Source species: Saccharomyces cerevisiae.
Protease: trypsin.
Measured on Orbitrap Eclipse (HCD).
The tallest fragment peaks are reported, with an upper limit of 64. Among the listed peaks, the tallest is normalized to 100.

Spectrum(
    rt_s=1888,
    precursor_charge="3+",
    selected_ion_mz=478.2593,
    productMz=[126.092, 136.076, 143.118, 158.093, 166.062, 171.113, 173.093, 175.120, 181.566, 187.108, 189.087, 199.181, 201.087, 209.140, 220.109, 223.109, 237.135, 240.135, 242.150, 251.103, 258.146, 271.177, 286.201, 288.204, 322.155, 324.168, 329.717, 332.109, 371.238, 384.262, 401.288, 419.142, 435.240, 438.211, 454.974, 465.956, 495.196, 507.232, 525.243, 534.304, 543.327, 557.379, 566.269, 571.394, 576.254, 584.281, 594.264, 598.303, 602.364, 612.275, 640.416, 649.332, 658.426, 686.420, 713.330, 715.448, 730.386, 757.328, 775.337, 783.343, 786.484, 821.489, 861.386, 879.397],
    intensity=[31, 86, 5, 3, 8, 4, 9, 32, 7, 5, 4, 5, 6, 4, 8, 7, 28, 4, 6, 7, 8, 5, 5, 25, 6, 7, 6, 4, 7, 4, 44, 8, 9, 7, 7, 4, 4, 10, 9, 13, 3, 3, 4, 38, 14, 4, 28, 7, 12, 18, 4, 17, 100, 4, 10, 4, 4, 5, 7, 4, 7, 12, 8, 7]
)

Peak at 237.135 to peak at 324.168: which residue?
The match is serine (S): gap 87.033, residue mass 87.032.

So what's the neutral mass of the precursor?
That works out to 1431.756 Da: (m/z − 1.00728) × 3.

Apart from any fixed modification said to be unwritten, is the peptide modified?
Yes. Reportable: acetylation on K10.

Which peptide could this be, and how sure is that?
VHSGGSSYSK[+42.0106]LIR
Assignment confidence: very strong, 99%
Runners-up: none

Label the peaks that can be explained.
y5 658.426; imm(Y) 136.076; y3 401.288; y4 571.394; y1 175.120; imm(K(ac)-NH3) 126.092; b7-H2O 594.264; b2 237.135; y2 288.204; b7 612.275; y6 821.489; b6-H2O 507.232; b6 525.243; int. SK[+42.0106] 258.146; b3 324.168; b5 438.211; int. SY-CO 223.109; int. SY 251.103; b8 775.337; y5^2+ 329.717; b8-H2O 757.328; y4^2+ 286.201; y2-NH3 271.177; imm(K(ac)) 143.118; a2 209.140; y5-H2O 640.416; y3-NH3 384.262; a7 584.281; int. SK[+42.0106]-H2O 240.135; y1-NH3 158.093

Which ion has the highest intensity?
m/z 658.426 is labelled y5, which refers to the last 5 residues (SKLIR), charge 1+.

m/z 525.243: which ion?
That's b6 at m/z 525.243, in other words the first 6 residues (VHSGGS), charge 1+.

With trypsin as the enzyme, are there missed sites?
None.

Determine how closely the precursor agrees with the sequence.
Taking 478.2563 as the calculated m/z, the error equals +6.3 ppm.